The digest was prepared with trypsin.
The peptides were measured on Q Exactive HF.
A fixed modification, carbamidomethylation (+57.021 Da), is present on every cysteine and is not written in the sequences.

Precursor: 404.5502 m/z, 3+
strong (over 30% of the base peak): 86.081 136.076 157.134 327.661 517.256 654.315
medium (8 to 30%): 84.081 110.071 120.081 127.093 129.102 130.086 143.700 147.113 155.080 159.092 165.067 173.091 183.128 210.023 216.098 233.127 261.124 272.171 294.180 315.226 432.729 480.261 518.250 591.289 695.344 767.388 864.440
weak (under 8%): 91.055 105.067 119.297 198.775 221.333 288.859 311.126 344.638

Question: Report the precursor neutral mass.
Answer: 1210.629 Da; that is (m/z − 1.00728) times 3.

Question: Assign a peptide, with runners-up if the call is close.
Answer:
- AIYPIHMNPR - 99%

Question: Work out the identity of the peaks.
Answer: y2 (272.171), y4 (517.256), y5 (654.315), y5 2+ (327.661), y7 2+ (432.729), a2 (157.134), immonium H (110.071), immonium Y (136.076)

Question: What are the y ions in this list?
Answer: y2, y4, y5 and y7.

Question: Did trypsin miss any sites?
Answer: No.